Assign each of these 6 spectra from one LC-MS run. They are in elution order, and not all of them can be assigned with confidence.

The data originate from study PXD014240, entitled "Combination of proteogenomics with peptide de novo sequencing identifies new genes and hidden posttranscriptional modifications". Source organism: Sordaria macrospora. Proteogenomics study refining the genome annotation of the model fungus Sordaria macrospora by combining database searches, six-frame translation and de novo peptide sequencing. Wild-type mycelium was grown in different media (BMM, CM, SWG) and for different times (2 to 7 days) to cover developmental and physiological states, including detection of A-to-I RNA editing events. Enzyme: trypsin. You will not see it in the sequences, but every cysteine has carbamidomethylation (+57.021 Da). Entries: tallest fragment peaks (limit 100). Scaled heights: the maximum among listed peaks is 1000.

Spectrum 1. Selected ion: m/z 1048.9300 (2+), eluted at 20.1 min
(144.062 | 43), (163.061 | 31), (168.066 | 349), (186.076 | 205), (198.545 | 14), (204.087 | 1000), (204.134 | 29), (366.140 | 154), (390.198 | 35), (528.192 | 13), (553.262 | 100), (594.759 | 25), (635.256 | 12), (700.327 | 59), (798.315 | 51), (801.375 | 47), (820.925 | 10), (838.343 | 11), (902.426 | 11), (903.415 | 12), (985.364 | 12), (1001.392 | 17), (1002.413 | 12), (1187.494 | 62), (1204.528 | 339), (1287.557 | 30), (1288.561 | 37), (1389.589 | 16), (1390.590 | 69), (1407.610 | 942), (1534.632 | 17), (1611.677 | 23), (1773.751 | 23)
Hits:
#1 MGN(HexNAc2Hex3)TTFYGEGK: 90%
Modified residues: an N-glycan of composition HexNAc2Hex3 on N3; From protein: Glucanase (SMACR_03724, A0A8S8ZGG9)
Ions assigned: [(168.066, "oxonium HexNAc-2H2O"), (186.076, "oxonium HexNAc-H2O"), (204.087, "oxonium HexNAc"), (204.134, "y2"), (366.140, "oxonium HexHexNAc"), (390.198, "y4"), (528.192, "oxonium Hex2HexNAc"), (553.262, "y5"), (635.256, "b6-NH3"), (700.327, "y6"), (798.315, "b7-NH3"), (801.375, "y7"), (902.426, "y8"), (1001.392, "b9"), (1204.528, "Y0"), (1407.610, "Y1")]

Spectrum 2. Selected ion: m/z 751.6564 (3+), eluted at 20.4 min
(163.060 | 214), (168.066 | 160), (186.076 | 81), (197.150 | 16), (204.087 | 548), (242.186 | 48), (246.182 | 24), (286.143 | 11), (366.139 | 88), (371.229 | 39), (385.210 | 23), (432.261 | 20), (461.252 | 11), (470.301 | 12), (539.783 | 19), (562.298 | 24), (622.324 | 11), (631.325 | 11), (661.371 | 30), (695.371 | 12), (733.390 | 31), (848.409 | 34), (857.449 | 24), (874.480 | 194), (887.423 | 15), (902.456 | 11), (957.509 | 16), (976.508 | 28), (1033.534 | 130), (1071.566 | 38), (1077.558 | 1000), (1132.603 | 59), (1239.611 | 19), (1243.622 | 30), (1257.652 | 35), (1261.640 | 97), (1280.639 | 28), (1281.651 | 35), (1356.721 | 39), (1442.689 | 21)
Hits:
#1 VN(HexNAc2Hex6)VTQWK: 90%
Modified residues: an N-glycan of composition HexNAc2Hex6 on N2; From protein: Glycoside hydrolase family 2 protein (SMACR_00262, A0A8S9A1G0)
Ions assigned: [(168.066, "oxonium HexNAc-2H2O"), (186.076, "oxonium HexNAc-H2O"), (204.087, "oxonium HexNAc"), (366.139, "oxonium HexHexNAc"), (461.252, "y3"), (562.298, "y4"), (661.371, "y5"), (874.480, "Y0"), (1077.558, "Y1"), (1280.639, "Y2"), (1281.651, "Y2 M+1"), (1442.689, "Y3")]

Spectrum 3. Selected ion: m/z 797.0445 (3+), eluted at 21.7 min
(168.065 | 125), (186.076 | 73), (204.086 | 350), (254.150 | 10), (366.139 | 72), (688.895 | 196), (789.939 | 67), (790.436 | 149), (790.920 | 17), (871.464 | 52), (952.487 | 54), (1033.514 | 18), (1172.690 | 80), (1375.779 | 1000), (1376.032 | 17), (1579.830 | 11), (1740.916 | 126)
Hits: not identified

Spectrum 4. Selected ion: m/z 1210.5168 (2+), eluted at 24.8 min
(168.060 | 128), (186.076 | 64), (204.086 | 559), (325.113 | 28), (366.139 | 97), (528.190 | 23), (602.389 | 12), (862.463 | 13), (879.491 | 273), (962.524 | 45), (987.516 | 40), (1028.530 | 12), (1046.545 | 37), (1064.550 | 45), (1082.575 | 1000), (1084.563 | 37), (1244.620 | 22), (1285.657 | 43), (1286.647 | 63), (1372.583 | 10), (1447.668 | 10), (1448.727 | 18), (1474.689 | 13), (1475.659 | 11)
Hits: no reliable match

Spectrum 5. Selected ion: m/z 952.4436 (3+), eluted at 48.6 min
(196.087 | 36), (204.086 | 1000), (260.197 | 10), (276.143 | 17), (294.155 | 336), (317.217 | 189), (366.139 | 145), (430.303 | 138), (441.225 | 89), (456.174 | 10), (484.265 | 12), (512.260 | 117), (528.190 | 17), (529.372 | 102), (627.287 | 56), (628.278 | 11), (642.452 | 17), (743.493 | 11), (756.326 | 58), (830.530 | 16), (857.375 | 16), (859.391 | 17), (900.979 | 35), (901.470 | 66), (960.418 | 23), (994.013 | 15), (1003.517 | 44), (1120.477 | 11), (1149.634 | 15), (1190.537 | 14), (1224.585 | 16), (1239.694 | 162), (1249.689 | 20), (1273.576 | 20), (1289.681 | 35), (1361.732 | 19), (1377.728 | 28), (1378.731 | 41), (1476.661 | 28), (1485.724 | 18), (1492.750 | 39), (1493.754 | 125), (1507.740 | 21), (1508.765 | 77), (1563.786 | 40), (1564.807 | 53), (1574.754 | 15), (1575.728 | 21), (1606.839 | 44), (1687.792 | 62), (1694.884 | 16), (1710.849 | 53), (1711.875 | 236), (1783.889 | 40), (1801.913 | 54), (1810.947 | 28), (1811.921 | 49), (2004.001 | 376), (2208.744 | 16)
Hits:
#1 GHVFADETN(HexNAc2Hex4)STIVIGLK: 90%
Modified residues: an N-glycan of composition HexNAc2Hex4 on N9; From protein: triacylglycerol lipase (SMACR_02199, A0A8S8ZSX2)
Ions assigned: [(204.086, "oxonium HexNAc"), (260.197, "y2"), (276.143, "b3-H2O"), (294.155, "b3"), (317.217, "y3"), (366.139, "oxonium HexHexNAc"), (430.303, "y4"), (441.225, "b4"), (484.265, "a5"), (512.260, "b5"), (528.190, "oxonium Hex2HexNAc"), (529.372, "y5"), (627.287, "b6"), (628.278, "b12-NH3 2+"), (642.452, "y6"), (743.493, "y7"), (756.326, "b7"), (830.530, "y8"), (857.375, "b8"), (900.979, "Y0 2+"), (1289.681, "y12"), (2004.001, "Y1")]

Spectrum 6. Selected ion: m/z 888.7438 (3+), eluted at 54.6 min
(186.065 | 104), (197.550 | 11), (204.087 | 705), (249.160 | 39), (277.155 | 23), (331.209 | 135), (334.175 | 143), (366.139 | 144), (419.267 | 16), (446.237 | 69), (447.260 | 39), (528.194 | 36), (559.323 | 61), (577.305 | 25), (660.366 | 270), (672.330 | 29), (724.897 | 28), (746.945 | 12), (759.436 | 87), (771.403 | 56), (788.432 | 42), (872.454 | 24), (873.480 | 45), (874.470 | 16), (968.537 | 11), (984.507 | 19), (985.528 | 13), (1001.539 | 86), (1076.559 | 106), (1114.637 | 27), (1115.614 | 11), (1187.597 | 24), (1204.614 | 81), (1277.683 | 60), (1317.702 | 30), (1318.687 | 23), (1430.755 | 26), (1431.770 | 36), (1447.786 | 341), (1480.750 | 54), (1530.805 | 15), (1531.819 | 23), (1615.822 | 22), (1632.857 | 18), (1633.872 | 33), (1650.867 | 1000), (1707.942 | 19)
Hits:
#1 GIYIQN(HexNAc2Hex5)VTLDGVR: 90%
Modified residues: an N-glycan of composition HexNAc2Hex5 on N6; From protein: Glycoside hydrolase family 92 protein (SMACR_00804, A0A8S8ZV75)
Ions assigned: [(204.087, "oxonium HexNAc"), (249.160, "int. IY-CO"), (277.155, "int. IY"), (331.209, "y3"), (334.175, "b3"), (366.139, "oxonium HexHexNAc"), (419.267, "a4"), (446.237, "y4"), (447.260, "b4"), (528.194, "oxonium Hex2HexNAc"), (559.323, "y5"), (660.366, "y6"), (672.330, "b6-NH3"), (759.436, "y7"), (771.403, "b7-NH3"), (788.432, "b7"), (872.454, "b8-NH3"), (873.480, "y8"), (984.507, "y9-NH3"), (985.528, "b9-NH3"), (1001.539, "y9"), (1114.637, "y10"), (1277.683, "y11"), (1447.786, "Y0"), (1650.867, "Y1")]